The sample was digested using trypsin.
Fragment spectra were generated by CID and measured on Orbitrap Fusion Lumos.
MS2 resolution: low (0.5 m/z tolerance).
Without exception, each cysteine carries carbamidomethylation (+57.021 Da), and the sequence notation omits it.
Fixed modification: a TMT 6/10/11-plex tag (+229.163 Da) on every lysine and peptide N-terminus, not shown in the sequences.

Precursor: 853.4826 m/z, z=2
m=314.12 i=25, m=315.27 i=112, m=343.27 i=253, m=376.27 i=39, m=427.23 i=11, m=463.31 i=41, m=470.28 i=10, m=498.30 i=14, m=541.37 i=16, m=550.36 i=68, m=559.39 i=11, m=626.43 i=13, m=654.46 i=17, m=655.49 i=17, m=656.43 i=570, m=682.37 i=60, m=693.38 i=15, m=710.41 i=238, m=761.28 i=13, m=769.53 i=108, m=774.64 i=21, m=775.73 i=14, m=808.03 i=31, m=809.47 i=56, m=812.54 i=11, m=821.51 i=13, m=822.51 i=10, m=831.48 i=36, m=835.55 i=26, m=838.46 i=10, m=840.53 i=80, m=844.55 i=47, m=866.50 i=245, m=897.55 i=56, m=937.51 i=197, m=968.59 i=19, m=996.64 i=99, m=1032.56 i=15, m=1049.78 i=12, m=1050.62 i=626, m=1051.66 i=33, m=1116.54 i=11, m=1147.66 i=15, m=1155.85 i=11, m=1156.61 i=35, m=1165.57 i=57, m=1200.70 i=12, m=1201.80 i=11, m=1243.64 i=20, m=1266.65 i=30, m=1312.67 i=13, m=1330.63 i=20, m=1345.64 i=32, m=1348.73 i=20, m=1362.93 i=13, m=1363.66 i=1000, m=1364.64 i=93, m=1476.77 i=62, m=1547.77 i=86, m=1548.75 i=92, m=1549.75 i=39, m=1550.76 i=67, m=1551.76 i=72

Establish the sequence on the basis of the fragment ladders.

Since the precursor at m/z 853.4826 has charge 2+, its neutral mass is 1704.951 Da.

Series: y; read from: C-terminus; start: water plus a proton (19.018):
y1 376.27: +357.25 = K(+229.16)
y2 463.31: +87.04 = S
y3 550.36: +87.05 = S
y4 710.41: +160.05 = C(+57.02)
y5 809.47: +99.06 = V
y6 866.50: +57.03 = G
y7 937.51: +71.01 = A
y8 1050.62: +113.11 = L/I
y9 1165.57: +114.95 = D
y10 1266.65: +101.08 = T
y11 1363.66: +97.01 = P
Step from the last y ion to MH+: 342.30 = L/I with the terminal +229.16

b-ion series, N-terminus onward, starting at 1.007 (a proton):
b1 343.27: +342.26 = L/I with the terminal +229.16
b ion 656.43: +313.16 = an open gap
b ion 769.53: +113.10 = L/I
b ion 840.53: +71.00 = A
b ion 897.55: +57.02 = G
b ion 996.64: +99.09 = V
b ion 1156.61: +159.97 = C(+57.02)
b ion 1243.64: +87.03 = S
MH+ less water exceeds the last b ion by 444.31, corresponding to possibly K(+229.16) + S (order not shown)

The peptide matched here is LPTDLAGVCSSK; its mass is calculated as 1704.949 Da. The ladders do not distinguish L from I.

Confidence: very high
Assigned peaks:
a1: 315.27
b1: 343.27
y1: 376.27
y2: 463.31
y3: 550.36
b4: 656.43
y11^2+: 682.37
y4: 710.41
b5: 769.53
y5: 809.47
b6: 840.53
parent-H2O^2+: 844.55
y6: 866.50
b7: 897.55
y7: 937.51
b8: 996.64
y8: 1050.62
y8 M+1: 1051.66
b9: 1156.61
y9: 1165.57
b10: 1243.64
y10: 1266.65
y11-H2O: 1345.64
y11: 1363.66
y11 M+1: 1364.64